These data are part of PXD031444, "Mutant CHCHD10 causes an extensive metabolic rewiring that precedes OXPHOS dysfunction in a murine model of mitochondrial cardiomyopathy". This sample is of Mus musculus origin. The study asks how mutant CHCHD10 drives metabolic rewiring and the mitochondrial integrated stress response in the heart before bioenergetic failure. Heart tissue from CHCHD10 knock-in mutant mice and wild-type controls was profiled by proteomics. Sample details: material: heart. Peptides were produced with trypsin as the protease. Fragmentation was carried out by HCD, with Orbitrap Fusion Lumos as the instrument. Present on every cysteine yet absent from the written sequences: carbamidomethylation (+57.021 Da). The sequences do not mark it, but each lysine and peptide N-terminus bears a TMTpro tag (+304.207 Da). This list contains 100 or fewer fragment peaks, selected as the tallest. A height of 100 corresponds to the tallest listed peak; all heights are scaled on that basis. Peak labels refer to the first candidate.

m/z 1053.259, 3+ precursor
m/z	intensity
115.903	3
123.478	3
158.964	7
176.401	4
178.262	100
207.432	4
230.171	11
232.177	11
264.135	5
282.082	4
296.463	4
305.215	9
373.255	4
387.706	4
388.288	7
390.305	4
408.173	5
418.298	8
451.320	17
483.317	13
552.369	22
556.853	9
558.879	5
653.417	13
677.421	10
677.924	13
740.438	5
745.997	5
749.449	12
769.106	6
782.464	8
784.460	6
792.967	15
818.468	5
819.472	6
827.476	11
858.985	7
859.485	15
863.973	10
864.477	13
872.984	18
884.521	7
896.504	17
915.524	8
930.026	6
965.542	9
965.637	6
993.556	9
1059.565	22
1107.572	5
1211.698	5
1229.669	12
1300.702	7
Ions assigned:
- intact tag, 305.215
- a1+, 390.305
- b1+, 418.298
- y1+, 451.320
- b3++, 483.317
- y2+, 552.369
- b4++, 556.853
- y3+, 653.417
- b6++, 677.421
- b6++ 13C, 677.924
- b8-H2O++, 740.438
- b8++, 749.449
- y4+, 782.464
- b9-NH3++, 784.460
- b9++, 792.967
- b10-H2O++, 863.973
- b10-NH3++, 864.477
- b10++, 872.984
- y5+, 896.504
- b3+, 965.637
- b13++, 993.556
- y6+, 1059.565
- y8+, 1229.669
- y9+, 1300.702
Leading candidate: IKDFLQGSSCIAGIYNETTK
Probability: 0.90
Elemental formula: C122[13C]21H232N28[15N]6O42S
Matched intensity: 50%
Backbone bonds with an ion: 16 of 19
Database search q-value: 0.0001
Protein: Desmoplakin (Dsp, E9Q557)
Residues: 2262-2281
Species: Mus musculus
Residues the ladder does not order: K2-D3, L5-Q6, G7-S8